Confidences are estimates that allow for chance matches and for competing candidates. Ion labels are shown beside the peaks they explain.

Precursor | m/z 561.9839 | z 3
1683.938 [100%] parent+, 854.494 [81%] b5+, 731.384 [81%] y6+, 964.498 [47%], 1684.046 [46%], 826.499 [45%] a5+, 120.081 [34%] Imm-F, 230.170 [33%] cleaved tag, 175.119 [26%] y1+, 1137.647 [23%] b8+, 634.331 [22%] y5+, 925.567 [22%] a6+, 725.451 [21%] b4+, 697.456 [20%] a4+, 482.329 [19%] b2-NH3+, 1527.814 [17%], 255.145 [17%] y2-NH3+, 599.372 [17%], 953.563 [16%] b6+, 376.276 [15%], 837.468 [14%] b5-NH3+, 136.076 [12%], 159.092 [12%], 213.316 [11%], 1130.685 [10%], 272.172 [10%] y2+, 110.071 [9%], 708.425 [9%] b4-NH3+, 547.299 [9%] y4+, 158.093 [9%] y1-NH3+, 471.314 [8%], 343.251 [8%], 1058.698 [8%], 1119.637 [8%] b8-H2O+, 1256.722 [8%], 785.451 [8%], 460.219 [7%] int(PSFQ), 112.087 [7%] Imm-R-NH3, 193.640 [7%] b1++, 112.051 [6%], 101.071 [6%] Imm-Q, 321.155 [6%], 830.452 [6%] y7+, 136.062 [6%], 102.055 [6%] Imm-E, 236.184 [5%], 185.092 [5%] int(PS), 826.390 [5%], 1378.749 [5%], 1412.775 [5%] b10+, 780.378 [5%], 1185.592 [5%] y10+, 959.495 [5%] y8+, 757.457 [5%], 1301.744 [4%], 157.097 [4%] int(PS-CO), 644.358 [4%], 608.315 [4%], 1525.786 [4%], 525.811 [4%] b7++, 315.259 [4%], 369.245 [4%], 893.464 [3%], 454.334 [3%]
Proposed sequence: [TMT6plex]-RLPEEVPSFQPR
Confidence: secure
Matched intensity: 69% | Bond coverage: 9 of 11 | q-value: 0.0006 | Species: Homo sapiens | Measured neutral mass: 1682.930 Da

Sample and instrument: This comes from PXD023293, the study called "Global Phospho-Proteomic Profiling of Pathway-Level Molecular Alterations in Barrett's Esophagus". The sample analysed here came from Homo sapiens. Pilot study mapping proteome and phosphoproteome changes in Barrett's esophagus lesions versus paired adjacent normal squamous tissue and biopsies from non-Barrett's patients. Two cohorts of ten biopsies each (discovery, deeply fractionated; validation, shallow) were TMT-multiplexed, with phosphopeptide enrichment. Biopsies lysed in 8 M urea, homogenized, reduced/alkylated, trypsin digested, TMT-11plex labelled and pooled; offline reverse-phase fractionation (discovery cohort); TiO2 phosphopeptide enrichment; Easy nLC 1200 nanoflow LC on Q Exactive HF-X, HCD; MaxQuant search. Conditions of this sample: material: esophageal biopsy; multiplexed: Barrett's esophagus, paired adjacent normal and non-Barrett's control biopsies. Enzymatic digestion was performed using trypsin. Recorded on Q Exactive HF-X. Processing: isotope clusters collapsed and converted to charge 1; other peaks left as measured.